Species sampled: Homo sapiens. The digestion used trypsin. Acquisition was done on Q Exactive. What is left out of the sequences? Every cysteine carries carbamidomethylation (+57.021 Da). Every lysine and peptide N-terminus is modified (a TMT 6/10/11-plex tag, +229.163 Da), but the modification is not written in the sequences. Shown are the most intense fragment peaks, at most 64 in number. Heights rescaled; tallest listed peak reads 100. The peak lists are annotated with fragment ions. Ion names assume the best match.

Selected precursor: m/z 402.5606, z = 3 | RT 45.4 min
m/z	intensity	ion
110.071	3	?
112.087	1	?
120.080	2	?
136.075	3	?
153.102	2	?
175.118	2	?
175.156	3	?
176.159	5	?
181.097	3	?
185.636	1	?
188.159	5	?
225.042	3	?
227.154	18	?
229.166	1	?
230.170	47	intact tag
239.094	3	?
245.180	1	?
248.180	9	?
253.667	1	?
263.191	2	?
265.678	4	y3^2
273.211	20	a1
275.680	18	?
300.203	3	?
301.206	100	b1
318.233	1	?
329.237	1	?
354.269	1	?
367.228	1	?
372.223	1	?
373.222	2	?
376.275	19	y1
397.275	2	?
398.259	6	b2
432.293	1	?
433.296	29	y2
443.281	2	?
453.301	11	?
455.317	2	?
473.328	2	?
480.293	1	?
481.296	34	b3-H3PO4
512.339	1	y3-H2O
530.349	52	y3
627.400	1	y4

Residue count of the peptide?
7 residues long.

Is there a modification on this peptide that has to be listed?
Yes. Reportable: phosphorylation on T3.

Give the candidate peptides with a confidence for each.
1. APT(+79.97)PPGK	high, 99%

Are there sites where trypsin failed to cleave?
Missed cleavages: none.